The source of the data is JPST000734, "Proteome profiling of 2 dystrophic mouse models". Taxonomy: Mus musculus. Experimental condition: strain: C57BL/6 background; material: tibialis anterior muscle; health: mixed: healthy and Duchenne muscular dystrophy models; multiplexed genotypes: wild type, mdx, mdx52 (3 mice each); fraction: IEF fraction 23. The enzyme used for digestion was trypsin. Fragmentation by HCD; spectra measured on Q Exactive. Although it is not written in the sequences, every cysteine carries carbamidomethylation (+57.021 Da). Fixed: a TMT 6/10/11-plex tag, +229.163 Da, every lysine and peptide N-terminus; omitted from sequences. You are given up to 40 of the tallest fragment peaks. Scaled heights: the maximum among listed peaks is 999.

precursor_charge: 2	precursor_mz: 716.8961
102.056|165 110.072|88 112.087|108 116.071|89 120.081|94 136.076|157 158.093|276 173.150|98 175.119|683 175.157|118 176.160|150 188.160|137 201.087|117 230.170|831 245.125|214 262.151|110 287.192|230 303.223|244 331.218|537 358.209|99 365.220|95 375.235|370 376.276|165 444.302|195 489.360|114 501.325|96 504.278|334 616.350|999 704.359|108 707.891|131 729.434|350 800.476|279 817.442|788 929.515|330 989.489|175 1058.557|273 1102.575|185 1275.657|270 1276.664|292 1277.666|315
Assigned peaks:
m/z 102.056: E immonium
m/z 112.087: R-17 immonium
m/z 158.093: y1-17
m/z 175.119: y1
m/z 201.087: int AE
m/z 230.170: whole tag
m/z 245.125: y2-17
m/z 262.151: y2
m/z 303.223: a1
m/z 331.218: b1
m/z 358.209: y3-17
m/z 375.235: y3
m/z 444.302: b2
m/z 501.325: b3
m/z 504.278: y4
m/z 616.350: b4
m/z 704.359: y6
m/z 707.891: p-18^2+
m/z 729.434: b5
m/z 800.476: b6
m/z 817.442: y7
m/z 929.515: b7
m/z 989.489: y9
m/z 1058.557: b8
m/z 1102.575: y10
Likeliest peptide: TLGDLAEELSR, confident, 99%
Chemical formula: C58[13C]4H106N15[15N]O22 | Monoisotopic mass: 1431.7772 Da | Precursor mass error: +0.3 ppm | Cleavages seen: 10 of 10 | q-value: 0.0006 | Species: Mus musculus | Stretches of unproven order: none